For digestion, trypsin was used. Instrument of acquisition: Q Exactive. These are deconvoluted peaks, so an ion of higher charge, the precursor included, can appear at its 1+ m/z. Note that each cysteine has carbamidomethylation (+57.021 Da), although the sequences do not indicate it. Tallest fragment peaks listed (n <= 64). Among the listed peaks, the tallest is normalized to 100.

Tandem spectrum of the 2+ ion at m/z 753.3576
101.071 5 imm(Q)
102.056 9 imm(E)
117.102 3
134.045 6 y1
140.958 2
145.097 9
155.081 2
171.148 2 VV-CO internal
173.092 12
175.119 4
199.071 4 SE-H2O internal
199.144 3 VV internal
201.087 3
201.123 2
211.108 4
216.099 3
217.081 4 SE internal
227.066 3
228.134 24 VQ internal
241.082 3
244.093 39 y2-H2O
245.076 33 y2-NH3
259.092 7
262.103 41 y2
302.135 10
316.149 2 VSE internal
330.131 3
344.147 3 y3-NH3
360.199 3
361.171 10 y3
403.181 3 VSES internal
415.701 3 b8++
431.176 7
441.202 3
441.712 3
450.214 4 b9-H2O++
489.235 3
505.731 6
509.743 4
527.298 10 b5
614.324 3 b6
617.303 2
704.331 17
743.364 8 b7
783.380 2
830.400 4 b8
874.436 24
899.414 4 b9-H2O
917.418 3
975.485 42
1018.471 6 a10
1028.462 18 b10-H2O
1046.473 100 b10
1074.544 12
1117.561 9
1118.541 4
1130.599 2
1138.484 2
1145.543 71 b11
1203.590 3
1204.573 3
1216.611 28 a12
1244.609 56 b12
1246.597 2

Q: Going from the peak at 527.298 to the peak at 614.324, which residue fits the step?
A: A difference of 87.026 is observed; it matches serine (S), residue mass 87.032.

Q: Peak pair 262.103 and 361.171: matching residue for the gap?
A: They sit 99.068 apart, and that matches valine (V) (residue mass 99.068).

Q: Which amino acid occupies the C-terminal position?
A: D, that is, aspartate.

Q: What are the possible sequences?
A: DGRVVSESSEVVQD
Match confidence: 99%
Not ruled out: n/a

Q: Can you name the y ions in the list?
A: y1, y2 and y3.